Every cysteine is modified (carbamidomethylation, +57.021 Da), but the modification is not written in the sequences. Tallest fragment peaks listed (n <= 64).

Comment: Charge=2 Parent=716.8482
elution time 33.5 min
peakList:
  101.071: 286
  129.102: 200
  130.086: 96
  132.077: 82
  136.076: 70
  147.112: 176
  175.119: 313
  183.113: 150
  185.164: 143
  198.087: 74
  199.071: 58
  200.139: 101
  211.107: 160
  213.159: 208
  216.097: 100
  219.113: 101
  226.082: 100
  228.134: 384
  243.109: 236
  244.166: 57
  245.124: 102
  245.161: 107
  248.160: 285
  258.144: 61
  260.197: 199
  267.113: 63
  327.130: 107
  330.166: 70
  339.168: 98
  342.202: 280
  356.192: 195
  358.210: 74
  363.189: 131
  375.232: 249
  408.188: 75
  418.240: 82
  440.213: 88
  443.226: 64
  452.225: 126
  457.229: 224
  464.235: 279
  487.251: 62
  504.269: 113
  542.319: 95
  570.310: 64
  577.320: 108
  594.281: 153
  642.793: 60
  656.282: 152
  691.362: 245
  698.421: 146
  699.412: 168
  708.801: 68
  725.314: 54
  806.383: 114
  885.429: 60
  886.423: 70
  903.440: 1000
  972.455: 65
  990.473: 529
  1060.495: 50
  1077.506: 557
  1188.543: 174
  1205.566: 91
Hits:
1. LNQSSPDNLTDTK (prob. 0.99)
Formula: C58H97N17O25
Calculated monoisotopic mass: 1431.6842 Da
Precursor mass error: -1.6 ppm
Share of listed intensity explained: 63%
Backbone bonds with an ion: 11 of 12
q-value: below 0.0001
Protein: Calmodulin-regulated spectrin-associated protein 2 (Camsap2, Q8C1B1)
Protein positions: 569-581
Species: Mus musculus
Matched peaks: 101.071 (imm. Q); 129.102 (y1-H2O); 130.086 (y1-NH3); 147.112 (y1); 198.087 (int. QS-H2O); 200.139 (a2); 211.107 (b2-NH3); 216.097 (int. QS); 228.134 (b2); 243.109 (int. NQ); 248.160 (y2); 327.130 (int. PDN); 330.166 (int. LTD); 339.168 (b3-NH3); 356.192 (b3); 363.189 (y3); 440.213 (int. PDNL); 443.226 (b4); 452.225 (y8 2+); 464.235 (y4); 577.320 (y5); 594.281 (y11-H2O 2+); 691.362 (y6); 725.314 (b7-NH3); 806.383 (y7); 885.429 (y8-H2O); 886.423 (y8-NH3); 903.440 (y8); 972.455 (y9-H2O); 990.473 (y9); 1077.506 (y10); 1188.543 (y11-NH3); 1205.566 (y11)

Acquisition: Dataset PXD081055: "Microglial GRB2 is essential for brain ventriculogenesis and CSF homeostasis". This one is from Mus musculus. Sample conditions: material: whole brain; genotype: microglia-specific Grb2 knockout (Cx3cr1-Cre Grb2 fl/fl); health: hydrocephalus. The enzyme used for digestion was trypsin. Instrument: Q Exactive Plus (fragmentation by HCD).